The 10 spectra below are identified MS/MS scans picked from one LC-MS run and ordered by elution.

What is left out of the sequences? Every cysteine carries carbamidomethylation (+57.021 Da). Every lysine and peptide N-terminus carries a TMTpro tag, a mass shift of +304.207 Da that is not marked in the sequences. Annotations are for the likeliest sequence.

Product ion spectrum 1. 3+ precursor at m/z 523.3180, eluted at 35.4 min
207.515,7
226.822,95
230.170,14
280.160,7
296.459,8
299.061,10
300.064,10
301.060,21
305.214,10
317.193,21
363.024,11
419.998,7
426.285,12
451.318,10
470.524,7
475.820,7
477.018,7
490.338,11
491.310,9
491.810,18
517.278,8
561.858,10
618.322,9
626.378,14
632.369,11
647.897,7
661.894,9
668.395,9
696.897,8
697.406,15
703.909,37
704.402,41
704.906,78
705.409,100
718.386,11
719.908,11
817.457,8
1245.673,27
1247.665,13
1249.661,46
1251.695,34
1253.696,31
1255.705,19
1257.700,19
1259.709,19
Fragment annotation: 305.214 = whole tag, 317.193 = y3, 426.285 = b2^2+, 475.820 = b3^2+, 517.278 = y5, 561.858 = b5^2+, 618.322 = y6, 626.378 = b6^2+, 661.894 = b7^2+, 697.406 = b8^2+
Rank 1: NKVTAEAAR - 0.90
Chemical formula: C55[13C]14H120N16[15N]4O20; Observed mass: 1566.932 Da; Order not fixed by the main ion series: N1-K2

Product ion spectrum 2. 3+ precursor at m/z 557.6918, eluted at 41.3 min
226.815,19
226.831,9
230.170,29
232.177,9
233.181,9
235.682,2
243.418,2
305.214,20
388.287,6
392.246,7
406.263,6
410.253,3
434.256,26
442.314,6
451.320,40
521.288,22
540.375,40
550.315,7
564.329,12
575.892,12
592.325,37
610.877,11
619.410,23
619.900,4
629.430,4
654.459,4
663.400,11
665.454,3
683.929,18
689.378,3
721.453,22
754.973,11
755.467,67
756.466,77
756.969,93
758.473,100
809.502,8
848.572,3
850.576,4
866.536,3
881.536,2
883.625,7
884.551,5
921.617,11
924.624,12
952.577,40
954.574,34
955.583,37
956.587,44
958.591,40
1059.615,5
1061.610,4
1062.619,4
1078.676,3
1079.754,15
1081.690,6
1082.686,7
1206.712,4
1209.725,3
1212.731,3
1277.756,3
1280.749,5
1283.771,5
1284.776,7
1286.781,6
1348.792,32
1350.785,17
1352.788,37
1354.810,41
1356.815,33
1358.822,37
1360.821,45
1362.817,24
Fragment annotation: 305.214 = whole tag, 406.263 = a1, 434.256 = b1, 442.314 = y2^2+, 451.320 = y1, 521.288 = b2, 540.375 = y4^2+, 564.329 = a3, 575.892 = y5^2+, 592.325 = b3, 610.877 = b6^2+, 619.410 = y6^2+, 689.378 = b4, 883.625 = y2
Rank 1: ESAPVKK - 0.99
Chemical formula: C57[13C]21H134N12[15N]6O20; Observed mass: 1670.054 Da; Order not fixed by the main ion series: none

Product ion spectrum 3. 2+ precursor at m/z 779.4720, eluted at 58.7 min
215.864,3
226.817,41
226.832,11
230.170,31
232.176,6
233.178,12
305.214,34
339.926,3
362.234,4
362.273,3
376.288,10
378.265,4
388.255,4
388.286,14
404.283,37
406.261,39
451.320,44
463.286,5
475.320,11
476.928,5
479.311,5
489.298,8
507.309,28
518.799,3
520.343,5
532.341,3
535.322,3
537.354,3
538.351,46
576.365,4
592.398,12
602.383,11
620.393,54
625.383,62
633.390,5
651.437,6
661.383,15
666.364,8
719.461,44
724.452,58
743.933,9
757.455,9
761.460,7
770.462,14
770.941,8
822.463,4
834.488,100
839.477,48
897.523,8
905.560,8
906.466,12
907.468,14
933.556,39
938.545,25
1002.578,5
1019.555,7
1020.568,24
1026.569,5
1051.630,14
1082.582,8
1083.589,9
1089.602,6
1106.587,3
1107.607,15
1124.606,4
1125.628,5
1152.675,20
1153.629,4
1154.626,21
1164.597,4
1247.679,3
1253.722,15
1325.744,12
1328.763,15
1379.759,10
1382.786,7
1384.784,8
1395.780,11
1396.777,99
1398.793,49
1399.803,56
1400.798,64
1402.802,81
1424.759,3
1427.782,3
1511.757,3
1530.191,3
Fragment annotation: 305.214 = whole tag, 378.265 = a1, 406.261 = b1, 451.320 = y1, 479.311 = a2, 489.298 = b2-H2O, 507.309 = b2, 520.343 = y2-H2O, 538.351 = y2, 592.398 = a3, 602.383 = b3-H2O, 620.393 = b3, 625.383 = y3, 719.461 = b4, 724.452 = y4, 770.462 = precursor-H2O^2+, 834.488 = b5, 839.477 = y5, 905.560 = a6, 933.556 = b6, 938.545 = y6, 1002.578 = b7-H2O, 1051.630 = y7, 1089.602 = b8-H2O, 1152.675 = y8
Rank 1: TTLVDVSSK - 0.99
Chemical formula: C56[13C]14H122N12[15N]4O22; Observed mass: 1556.929 Da; Order not fixed by the main ion series: none
Likely also present: VAGEMNLSK (2+, m/z 778.95): 475.320 = b2, 532.341 = b3, 651.437 = y3, 661.383 = b4, 906.466 = b6, 1019.555 = b7, 1082.582 = y7, 1106.587 = b8

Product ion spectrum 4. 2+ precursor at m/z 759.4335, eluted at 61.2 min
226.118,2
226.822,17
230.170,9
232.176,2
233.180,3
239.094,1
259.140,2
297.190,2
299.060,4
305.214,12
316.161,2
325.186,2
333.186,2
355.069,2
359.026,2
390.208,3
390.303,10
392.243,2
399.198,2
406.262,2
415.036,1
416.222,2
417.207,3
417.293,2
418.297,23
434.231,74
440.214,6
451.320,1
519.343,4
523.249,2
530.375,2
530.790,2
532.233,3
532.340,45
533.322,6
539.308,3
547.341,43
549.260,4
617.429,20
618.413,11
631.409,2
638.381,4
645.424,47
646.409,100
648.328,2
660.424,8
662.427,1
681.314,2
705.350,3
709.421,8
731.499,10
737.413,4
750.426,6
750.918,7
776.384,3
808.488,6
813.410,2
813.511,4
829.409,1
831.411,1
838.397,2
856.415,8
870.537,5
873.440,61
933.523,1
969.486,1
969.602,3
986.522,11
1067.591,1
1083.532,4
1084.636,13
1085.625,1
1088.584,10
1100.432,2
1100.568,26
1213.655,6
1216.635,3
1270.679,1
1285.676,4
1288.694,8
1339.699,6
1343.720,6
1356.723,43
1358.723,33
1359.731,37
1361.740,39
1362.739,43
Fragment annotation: 226.118 = PAG internal, 259.140 = y2-NH3, 305.214 = whole tag, 316.161 = y3-NH3, 325.186 = NIP internal, 333.186 = y3, 390.303 = a1, 416.222 = y4-H2O, 417.207 = y4-NH3, 418.297 = b1, 434.231 = y4, 440.214 = PAGVD internal, 532.233 = y5-NH3, 532.340 = b2, 549.260 = y5, 617.429 = a3, 645.424 = b3, 648.328 = y6, 705.350 = y7, 750.426 = precursor-H2O^2+, 750.918 = precursor-NH3^2+, 776.384 = y8, 813.511 = b5, 856.415 = y9-NH3, 870.537 = b6, 873.440 = y9, 969.486 = y10-NH3, 969.602 = b7, 986.522 = y10, 1067.591 = b8-NH3, 1083.532 = y11-NH3, 1084.636 = b8, 1100.568 = y11
Rank 1: LNIPAGVDTGTR - 0.99
Chemical formula: C59[13C]7H113N17[15N]2O21; Observed mass: 1516.852 Da; Order not fixed by the main ion series: G10-R12

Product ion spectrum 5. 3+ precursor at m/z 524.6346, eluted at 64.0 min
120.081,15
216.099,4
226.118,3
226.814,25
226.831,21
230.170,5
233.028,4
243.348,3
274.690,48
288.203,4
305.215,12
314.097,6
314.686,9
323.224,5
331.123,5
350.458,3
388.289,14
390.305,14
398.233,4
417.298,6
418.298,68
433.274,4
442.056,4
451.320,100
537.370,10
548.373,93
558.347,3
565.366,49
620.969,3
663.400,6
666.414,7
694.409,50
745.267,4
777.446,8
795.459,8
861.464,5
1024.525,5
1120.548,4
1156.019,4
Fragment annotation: 120.081 = imm(F), 216.099 = TN internal, 274.690 = y2^2+, 305.215 = whole tag, 331.123 = TND internal, 390.305 = a1, 418.298 = b1, 451.320 = y1, 537.370 = a2, 548.373 = y2, 565.366 = b2, 663.400 = y3, 666.414 = a3, 694.409 = b3, 777.446 = y4, 795.459 = b4, 861.464 = y5-NH3, 1024.525 = b6
Rank 1: LFETNDPK - 0.99
Chemical formula: C59[13C]14H116N12[15N]4O21; Observed mass: 1570.882 Da; Order not fixed by the main ion series: none

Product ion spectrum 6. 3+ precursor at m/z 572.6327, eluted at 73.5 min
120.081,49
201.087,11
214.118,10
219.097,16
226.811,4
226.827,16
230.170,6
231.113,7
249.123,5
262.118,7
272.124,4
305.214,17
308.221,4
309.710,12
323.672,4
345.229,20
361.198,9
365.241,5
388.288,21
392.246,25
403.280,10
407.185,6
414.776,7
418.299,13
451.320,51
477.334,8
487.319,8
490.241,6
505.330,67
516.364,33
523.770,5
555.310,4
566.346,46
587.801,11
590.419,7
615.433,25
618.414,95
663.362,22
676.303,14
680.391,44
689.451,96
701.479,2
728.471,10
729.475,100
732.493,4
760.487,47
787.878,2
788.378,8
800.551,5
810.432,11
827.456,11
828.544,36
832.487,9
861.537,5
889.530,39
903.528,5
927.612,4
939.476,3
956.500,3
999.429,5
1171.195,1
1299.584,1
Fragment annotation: 305.214 = whole tag, 361.198 = y2, 407.185 = y6^2+, 418.299 = b1, 490.241 = y3, 676.303 = y5, 832.487 = b4, 903.528 = b5, 999.429 = y8
Rank 1: LWIDAHADEWR - 0.90
Chemical formula: C73[13C]7H115N19[15N]2O21; Observed mass: 1714.876 Da; Order not fixed by the main ion series: W2-I3, A7-D8, W10-R11

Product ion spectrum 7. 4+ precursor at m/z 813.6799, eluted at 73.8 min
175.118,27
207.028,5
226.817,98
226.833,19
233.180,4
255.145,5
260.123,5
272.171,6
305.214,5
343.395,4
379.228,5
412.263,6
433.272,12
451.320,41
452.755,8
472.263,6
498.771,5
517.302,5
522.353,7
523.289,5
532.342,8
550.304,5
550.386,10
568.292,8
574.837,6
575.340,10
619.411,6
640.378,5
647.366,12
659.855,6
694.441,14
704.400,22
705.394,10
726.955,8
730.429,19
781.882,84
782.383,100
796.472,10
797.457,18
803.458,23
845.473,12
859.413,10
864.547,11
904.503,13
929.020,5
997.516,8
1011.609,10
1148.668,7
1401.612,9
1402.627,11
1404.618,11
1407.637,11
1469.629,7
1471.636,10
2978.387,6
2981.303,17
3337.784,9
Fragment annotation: 260.123 = TGT internal, 305.214 = whole tag, 433.272 = b1, 451.320 = y1, 532.342 = b2, 550.386 = y2, 574.837 = y8^2+, 619.411 = y3-H2O, 647.366 = b3, 694.441 = y4, 730.429 = y11^2+, 803.458 = b5, 864.547 = y6, 904.503 = b6, 1011.609 = y7, 1148.668 = y8
Rank 1: QVDGVTGTMNQQNDPTLHFGLGSVK - 0.99
Chemical formula: C128[13C]14H229N35[15N]4O45S; Observed mass: 3250.690 Da; Order not fixed by the main ion series: G4-V5, G7-D14, P15-L17, G20-L21, G22-S23

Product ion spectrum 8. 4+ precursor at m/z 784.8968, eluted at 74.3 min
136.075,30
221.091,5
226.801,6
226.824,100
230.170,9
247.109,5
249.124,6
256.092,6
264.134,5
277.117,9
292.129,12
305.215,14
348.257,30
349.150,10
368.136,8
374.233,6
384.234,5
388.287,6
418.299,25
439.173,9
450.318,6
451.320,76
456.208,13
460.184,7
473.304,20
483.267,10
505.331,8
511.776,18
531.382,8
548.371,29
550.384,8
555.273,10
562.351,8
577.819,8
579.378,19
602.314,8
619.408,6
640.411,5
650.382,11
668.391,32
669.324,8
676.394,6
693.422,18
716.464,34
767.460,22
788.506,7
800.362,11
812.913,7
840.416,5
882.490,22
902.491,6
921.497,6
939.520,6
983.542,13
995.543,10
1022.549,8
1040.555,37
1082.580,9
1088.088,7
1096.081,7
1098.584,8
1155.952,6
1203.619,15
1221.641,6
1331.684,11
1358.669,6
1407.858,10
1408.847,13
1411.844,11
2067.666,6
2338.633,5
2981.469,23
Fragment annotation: 136.075 = imm(Y), 221.091 = GY internal, 249.124 = FE-CO internal, 264.134 = YQ-CO internal, 277.117 = FE internal, 292.129 = YQ internal, 305.215 = whole tag, 349.150 = GYQ internal, 418.299 = b1, 451.320 = y1, 505.331 = b2, 562.351 = y2-NH3, 579.378 = y2, 650.382 = b3-H2O, 668.391 = b3, 676.394 = y3-NH3, 693.422 = y3, 767.460 = b4, 812.913 = y13-H2O^2+, 882.490 = b5, 921.497 = y6-NH3, 983.542 = b6, 995.543 = y7, 1022.549 = b7-H2O, 1040.555 = b7, 1082.580 = y8, 1203.619 = b8, 1331.684 = b9, 1358.669 = y10
Rank 1: ISYVDTGYQYQGVFESGSGTNQK - 0.99
Chemical formula: C127[13C]14H212N30[15N]4O46; Observed mass: 3135.558 Da; Order not fixed by the main ion series: Y10-V13, F14-E15, G17-T20

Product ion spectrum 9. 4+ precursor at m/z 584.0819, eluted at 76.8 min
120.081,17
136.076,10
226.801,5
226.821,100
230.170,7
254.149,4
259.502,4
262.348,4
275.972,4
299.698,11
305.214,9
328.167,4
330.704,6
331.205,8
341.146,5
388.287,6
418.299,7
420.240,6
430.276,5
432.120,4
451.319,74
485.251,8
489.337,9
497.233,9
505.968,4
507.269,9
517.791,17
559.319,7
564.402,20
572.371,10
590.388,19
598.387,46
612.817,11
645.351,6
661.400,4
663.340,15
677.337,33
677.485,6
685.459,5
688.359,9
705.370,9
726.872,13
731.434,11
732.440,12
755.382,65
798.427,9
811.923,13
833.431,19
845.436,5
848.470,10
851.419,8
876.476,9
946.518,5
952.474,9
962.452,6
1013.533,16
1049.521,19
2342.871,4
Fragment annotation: 120.081 = imm(F), 299.698 = y2^2+, 305.214 = whole tag, 341.146 = PNE internal, 420.240 = b1, 451.319 = y1, 497.233 = PNEVG internal, 507.269 = b7^2+, 598.387 = y2, 612.817 = b9^2+, 677.337 = b10^2+, 688.359 = b4-H2O, 726.872 = b11^2+, 755.382 = b12^2+, 811.923 = b13^2+, 876.476 = b6, 1013.533 = b7
Rank 1: DQGTGIHPNEVGLLFK - 0.99
Chemical formula: C93[13C]14H171N23[15N]4O30; Observed mass: 2332.298 Da; Order not fixed by the main ion series: Q2-I6, P8-N9
Likely also present: LATLPTYEEAIAR (3+, m/z 584.67): 430.276 = y4, 489.337 = b2, 559.319 = y5, 851.419 = y7, 952.474 = y8, 1049.521 = y9

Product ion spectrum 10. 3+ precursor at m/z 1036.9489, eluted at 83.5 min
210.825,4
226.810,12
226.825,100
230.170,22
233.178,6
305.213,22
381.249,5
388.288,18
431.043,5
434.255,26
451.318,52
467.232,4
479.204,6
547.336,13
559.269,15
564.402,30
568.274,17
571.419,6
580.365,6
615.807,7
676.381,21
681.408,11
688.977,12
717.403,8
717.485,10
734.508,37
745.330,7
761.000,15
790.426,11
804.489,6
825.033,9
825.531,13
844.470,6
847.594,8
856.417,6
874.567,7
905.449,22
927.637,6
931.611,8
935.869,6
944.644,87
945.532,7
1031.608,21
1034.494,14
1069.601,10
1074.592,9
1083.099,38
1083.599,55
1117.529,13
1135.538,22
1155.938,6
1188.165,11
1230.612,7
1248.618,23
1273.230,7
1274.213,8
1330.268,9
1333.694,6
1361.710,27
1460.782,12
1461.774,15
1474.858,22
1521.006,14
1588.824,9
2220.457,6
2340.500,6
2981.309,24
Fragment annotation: 305.213 = whole tag, 381.249 = PIGI internal, 434.255 = b1, 451.318 = y1, 547.336 = b2, 564.402 = y2, 676.381 = b3, 688.977 = y7^2+, 717.485 = y8^2+, 734.508 = y4, 761.000 = y9^2+, 790.426 = b4, 825.033 = y10^2+, 825.531 = y10^2+ isotope, 847.594 = y5, 874.567 = y11^2+, 905.449 = b5, 944.644 = y6, 1034.494 = b6, 1074.592 = b14-NH3^2+, 1083.099 = b14^2+, 1083.599 = b14^2+ isotope, 1117.529 = b7-H2O, 1135.538 = b7, 1188.165 = b16^2+, 1230.612 = b8-H2O, 1248.618 = b8, 1273.230 = b18^2+, 1361.710 = b9, 1460.782 = b10, 1461.774 = b10 isotope, 1521.006 = y9, 1588.824 = b11
Rank 1: ELENDETLLVQSGKPIGILK - 0.99
Chemical formula: C121[13C]21H241N27[15N]6O42; Observed mass: 3107.825 Da; Order not fixed by the main ion series: G17-I18

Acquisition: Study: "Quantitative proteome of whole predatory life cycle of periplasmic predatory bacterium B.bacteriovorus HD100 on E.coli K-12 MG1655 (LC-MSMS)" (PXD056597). Organism(s): Bdellovibrio bacteriovorus HD100. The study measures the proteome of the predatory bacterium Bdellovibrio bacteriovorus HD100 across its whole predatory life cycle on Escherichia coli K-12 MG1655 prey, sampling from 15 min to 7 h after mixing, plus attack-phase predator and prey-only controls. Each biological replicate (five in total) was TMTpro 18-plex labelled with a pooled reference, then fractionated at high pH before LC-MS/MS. The sample: strain: HD100 and K-12 MG1655; material: cell pellet; genotype: wild type; medium: Ca/HEPES buffer. The peptides come from proteins digested with trypsin. MS/MS acquired on Orbitrap Fusion Lumos.